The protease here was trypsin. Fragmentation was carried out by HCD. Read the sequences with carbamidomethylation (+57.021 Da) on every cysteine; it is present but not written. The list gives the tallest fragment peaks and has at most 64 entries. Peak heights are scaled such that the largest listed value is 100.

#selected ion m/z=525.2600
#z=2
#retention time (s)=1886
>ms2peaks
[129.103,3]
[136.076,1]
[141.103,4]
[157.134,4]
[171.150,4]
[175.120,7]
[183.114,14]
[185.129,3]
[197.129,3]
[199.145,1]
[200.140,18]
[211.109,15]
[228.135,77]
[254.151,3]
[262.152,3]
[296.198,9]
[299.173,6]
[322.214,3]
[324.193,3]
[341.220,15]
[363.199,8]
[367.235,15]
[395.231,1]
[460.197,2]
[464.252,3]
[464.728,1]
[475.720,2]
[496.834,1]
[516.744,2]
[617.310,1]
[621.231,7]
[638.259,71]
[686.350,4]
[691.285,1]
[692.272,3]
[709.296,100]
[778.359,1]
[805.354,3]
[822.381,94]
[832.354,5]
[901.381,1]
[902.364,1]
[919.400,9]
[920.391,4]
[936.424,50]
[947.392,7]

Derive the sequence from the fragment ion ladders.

The precursor sits at m/z 525.2600 with charge 2+, so the neutral mass is 1048.505 Da.

y series from the C-terminal end, starting value H2O + H+ (19.018):
y1 175.120: +156.102 = R
y2 262.152: +87.032 = S
y3 363.199: +101.047 = T
y5 638.259: +275.060 = possibly C(+57.02) + D
y6 709.296: +71.037 = A
y7 822.381: +113.085 = L/I
y8 936.424: +114.043 = N
Last y -> MH+ (whole peptide): 113.09 = L/I

b series | from N-terminus | start H+ (1.007):
b2 228.135: +227.128 = possibly A + R, or L/I + N, or Q + V
b3 341.220: +113.085 = L/I

Reading, N- to C-terminus: LNLA(275.060 Da)TSR (unresolved stretches are given as masses). Mass does not tell L from I, so L stands for either.

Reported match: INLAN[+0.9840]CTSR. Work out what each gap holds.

Gap 275.060 -> N[+0.9840]C[+57.0215] (275.058)
Its calculated mass is 1048.497 Da, and the precursor gives 1048.505.

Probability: 99%
Marked peaks:
y6+	709.296
y7+	822.381
b2+	228.135
y5+	638.259
y8+	936.424
a2+	200.140
b2-NH3+	211.109
b3+	341.220
y8-NH3+	919.400
y3+	363.199
y5-NH3+	621.231
y1+	175.120
NLA internal	299.173
LA-CO internal	157.134
y2+	262.152
b3-NH3+	324.193
LA internal	185.129
y6-NH3+	692.272
y7-NH3+	805.354
precursor-NH3++	516.744
b4-NH3+	395.231
y6-H2O+	691.285